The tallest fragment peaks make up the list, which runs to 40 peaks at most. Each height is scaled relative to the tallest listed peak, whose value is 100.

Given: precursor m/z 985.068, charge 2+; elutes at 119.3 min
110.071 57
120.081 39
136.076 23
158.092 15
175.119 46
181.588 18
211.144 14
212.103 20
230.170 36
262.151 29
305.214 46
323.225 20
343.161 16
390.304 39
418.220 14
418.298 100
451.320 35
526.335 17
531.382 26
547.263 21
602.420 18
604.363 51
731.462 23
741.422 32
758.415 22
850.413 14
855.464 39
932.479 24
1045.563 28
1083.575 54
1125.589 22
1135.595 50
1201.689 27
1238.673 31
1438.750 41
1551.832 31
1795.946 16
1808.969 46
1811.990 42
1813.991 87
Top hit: [TMTpro]-LIAELGSTSITSLGFR
Confidence: fairly confident, 90%
Modified residues: a TMTpro tag on the N-terminus
Formula: C82[13C]7H150N20[15N]2O27
Monoisotopic mass: 1968.1216 Da
Intensity explained: 36%
Bond coverage: 6 of 15
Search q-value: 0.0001
Source protein: Protein FAM3C (Fam3c, Q91VU0)
Stretches of unproven order: G6-F15
Assigned peaks: 120.081 is Imm-F, 158.092 is y1-17, 175.119 is y1, 305.214 is cleaved tag, 390.304 is a1, 418.298 is b1, 531.382 is b2, 602.420 is b3, 731.462 is b4, 1125.589 is y11, 1238.673 is y12, 1438.750 is y14, 1551.832 is y15

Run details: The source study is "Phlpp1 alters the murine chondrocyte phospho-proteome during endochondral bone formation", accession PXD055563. Sample from Mus musculus. Sample details: material: chondrocytes; extract: total protein (unenriched); fraction: 07. Protein cleavage by trypsin. The instrument in this experiment was Orbitrap Fusion Lumos.